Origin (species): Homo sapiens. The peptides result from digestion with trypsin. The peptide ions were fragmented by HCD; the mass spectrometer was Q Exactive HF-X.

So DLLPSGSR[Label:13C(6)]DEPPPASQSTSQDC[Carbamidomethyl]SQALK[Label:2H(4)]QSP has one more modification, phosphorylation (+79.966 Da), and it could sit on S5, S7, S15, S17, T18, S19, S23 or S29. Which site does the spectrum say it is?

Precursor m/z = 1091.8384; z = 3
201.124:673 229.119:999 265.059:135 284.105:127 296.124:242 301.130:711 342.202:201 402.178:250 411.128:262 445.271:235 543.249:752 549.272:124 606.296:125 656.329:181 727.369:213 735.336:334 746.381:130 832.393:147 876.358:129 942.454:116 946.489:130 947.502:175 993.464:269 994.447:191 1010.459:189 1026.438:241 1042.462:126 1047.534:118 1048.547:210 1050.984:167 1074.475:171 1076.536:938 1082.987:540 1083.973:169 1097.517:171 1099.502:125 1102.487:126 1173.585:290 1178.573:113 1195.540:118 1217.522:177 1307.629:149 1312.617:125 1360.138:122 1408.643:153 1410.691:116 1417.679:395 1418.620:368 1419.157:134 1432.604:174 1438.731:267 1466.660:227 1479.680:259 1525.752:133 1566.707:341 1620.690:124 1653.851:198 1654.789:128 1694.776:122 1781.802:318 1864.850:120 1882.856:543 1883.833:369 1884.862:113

So it is S29: DLLPSGSR[Label:13C(6)]DEPPPASQSTSQDC[Carbamidomethyl]SQALK[Label:2H(4)]QS[Phospho]P. S29 fits y3+ at 411.128, y4+ at 543.249 and y6+ at 727.369; the alternative, S23, fails to. Modification at S29 explains y3+ at 411.128, y4+ at 543.249 and y6+ at 727.369; modification at S19 does not. Supporting ion data: y3+ at 411.128, y4+ at 543.249 and y6+ at 727.369. Fit: S29, not T18.

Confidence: secure, 99%
Peak identities:
a2+	201.12
b2+	229.12
y2-H2O+	265.06
b3+	342.20
y3+	411.13
y4-H3PO4+	445.27
y4+	543.25
int PSGSR[Label:13C(6)]D	606.30
y5+	656.33
y6+	727.37
y8+	942.45
b9+	947.50
y19-NH3++	1042.46
b10+	1076.54
y20++	1099.50
y9+	1102.49
b11+	1173.59
y10+	1217.52
y27-H3PO4++	1417.68
y12+	1432.60
b14+	1438.73
y27++	1466.66
b15+	1525.75
y14+	1620.69